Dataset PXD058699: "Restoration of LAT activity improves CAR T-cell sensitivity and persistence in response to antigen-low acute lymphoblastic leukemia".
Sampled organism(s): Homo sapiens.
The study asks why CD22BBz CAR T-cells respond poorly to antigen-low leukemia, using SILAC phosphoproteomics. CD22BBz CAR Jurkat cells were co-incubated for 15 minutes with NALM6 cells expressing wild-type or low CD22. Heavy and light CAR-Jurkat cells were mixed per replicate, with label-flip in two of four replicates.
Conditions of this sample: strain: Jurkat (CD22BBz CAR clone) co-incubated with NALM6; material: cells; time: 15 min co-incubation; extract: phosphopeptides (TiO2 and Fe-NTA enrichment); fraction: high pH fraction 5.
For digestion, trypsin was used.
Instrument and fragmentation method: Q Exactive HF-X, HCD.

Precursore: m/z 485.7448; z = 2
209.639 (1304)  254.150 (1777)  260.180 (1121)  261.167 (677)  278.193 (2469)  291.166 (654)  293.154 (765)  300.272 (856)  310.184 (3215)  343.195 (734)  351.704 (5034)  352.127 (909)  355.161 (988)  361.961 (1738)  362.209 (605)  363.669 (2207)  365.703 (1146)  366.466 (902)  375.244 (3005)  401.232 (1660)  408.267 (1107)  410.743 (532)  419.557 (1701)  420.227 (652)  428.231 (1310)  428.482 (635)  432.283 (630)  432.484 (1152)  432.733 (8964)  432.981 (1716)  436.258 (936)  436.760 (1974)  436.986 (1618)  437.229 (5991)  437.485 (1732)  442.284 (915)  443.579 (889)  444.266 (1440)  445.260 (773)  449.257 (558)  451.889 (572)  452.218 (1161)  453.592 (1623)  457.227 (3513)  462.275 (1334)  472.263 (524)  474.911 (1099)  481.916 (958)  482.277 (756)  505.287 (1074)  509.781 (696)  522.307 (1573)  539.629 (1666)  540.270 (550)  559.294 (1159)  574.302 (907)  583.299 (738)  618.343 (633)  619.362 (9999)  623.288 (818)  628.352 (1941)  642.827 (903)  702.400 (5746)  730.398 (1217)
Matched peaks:
m/z 254.150: b3-H3PO4
m/z 310.184: y5++
m/z 351.704: y6-H3PO4++
m/z 352.127: b3
m/z 401.232: y7-H3PO4++
m/z 408.267: y3
m/z 436.760: prec-H3PO4++
m/z 505.287: y4-NH3
m/z 522.307: y4
m/z 619.362: y5
m/z 702.400: y6-H3PO4
Putative IDs:
#1 AVT(+79.97)PNQVR(+6.02) 99%
Monoisotopic mass: 969.4740 Da | Mass error: +1.1 ppm | Explained intensity: 32% | Bond coverage: 3 of 7 | Measured neutral mass: 969.475 Da | Order taken from the database: A1-T3, Q6-R8